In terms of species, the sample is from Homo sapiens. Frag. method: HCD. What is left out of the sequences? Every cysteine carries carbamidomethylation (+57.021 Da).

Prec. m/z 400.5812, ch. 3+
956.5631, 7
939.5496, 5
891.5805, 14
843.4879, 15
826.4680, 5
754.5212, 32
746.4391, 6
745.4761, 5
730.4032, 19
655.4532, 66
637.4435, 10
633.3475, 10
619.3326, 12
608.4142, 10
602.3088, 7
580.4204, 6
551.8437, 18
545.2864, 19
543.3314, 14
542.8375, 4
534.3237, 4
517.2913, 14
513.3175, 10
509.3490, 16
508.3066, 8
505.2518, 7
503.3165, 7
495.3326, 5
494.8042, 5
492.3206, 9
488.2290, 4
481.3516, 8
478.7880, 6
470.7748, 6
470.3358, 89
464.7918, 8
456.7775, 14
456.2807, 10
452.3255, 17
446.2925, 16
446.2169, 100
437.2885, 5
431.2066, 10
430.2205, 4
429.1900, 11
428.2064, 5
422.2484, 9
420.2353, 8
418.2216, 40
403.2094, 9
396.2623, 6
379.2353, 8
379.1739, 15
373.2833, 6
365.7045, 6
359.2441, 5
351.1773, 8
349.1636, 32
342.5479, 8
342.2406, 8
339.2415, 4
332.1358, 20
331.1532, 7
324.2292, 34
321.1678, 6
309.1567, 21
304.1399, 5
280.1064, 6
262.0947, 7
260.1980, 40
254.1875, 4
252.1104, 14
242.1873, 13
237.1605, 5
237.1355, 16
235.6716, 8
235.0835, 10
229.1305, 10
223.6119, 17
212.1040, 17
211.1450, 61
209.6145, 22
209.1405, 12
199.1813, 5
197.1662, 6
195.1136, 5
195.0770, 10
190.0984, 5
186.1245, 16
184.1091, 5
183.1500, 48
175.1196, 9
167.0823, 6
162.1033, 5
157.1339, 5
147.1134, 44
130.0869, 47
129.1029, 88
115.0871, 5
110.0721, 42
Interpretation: PPNHVGKPLLK 0.99
Chemical formula: C56H94N16O13 | Theoretical neutral mass: 1198.7186 Da | Matched intensity: 72% | From protein: Protein FAM98A (FAM98A, Q8NCA5) | Protein's organism: Homo sapiens | Precursor neutral mass: 1198.722 Da
Explained peaks:
110.0721  imm. H
129.1029  y1-H2O
130.0869  y1-NH3
147.1134  y1
183.1500  int. PL-CO
184.1091  int. PN-CO
186.1245  int. GK
195.1136  b2
209.1405  int. HV-CO
211.1450  int. PL
212.1040  int. PN
223.6119  b4++
235.6716  y4++
237.1355  int. HV
242.1873  y2-H2O
252.1104  int. NH
260.1980  y2
309.1567  b3
324.2292  int. PLL
339.2415  int. KPL
349.1636  int. PNH
351.1773  int. NHV
365.7045  b7++
373.2833  y3
396.2623  int. GKPL
418.2216  a4
428.2064  b4-H2O
429.1900  b4-NH3
446.2169  b4
446.2925  y8++
452.3255  y4-H2O
470.3358  y4
470.7748  b9++
494.8042  y9-NH3++
503.3165  y9++
505.2518  int. PNHVG
517.2913  a5
543.3314  y10-NH3++
545.2864  b5
551.8437  y10++
602.3088  b6
633.3475  int. PNHVGK
655.4532  y6
730.4032  b7
754.5212  y7
891.5805  y8